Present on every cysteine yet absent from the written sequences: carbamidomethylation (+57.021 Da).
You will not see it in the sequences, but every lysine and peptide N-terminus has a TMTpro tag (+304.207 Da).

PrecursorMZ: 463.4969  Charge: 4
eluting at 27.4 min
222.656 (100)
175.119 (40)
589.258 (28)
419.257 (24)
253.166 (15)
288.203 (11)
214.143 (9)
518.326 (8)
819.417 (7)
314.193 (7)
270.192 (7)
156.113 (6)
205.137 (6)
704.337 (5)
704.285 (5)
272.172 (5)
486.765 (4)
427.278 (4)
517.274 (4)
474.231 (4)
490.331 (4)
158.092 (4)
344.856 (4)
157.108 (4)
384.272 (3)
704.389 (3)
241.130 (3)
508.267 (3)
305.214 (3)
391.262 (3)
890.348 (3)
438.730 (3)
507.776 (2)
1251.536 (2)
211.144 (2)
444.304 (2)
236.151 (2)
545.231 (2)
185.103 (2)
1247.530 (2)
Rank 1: NVADDTRSEDLRR (99%)
PTMs: only the fixed ones | Molecular formula: C68[13C]7H128N24[15N]2O28 | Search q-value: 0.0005 | Precursor neutral mass: 1849.958 Da
Interpreted peaks: 222.656 [y3^2]; 175.119 [y1]; 419.257 [b1]; 214.143 [y3-NH3^2]; 518.326 [b2]; 819.417 [b5]; 314.193 [y2-NH3]; 270.192 [internal LR]; 704.337 [b10^2]; 427.278 [y3-NH3]; 474.231 [internal TRSE]; 490.331 [a2]; 158.092 [y1-NH3]; 344.856 [y8^3]; 157.108 [y1-H2O]; 704.389 [b4]; 508.267 [y8-NH3^2]; 305.214 [tag ion]; 391.262 [a1]; 507.776 [y8-H2O^2]; 444.304 [y3]

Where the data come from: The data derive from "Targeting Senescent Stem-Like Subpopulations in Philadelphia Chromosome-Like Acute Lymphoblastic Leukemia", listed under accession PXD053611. Source organism: Mus musculus. The sample: run type: fraction series; material: leukemia cells from xenograft; health: CRLF2-rearranged Ph-like B-cell acute lymphoblastic leukemia; treatment: ruxolitinib in vivo; extract: TiO2 phosphopeptide enrichment; mixed channels: ruxolitinib 0, 3, 7, 28, 56 days in two xenograft models; fraction: 15. The proteins were cleaved with trypsin. MS instrument: Q Exactive HF | fragmentation: HCD.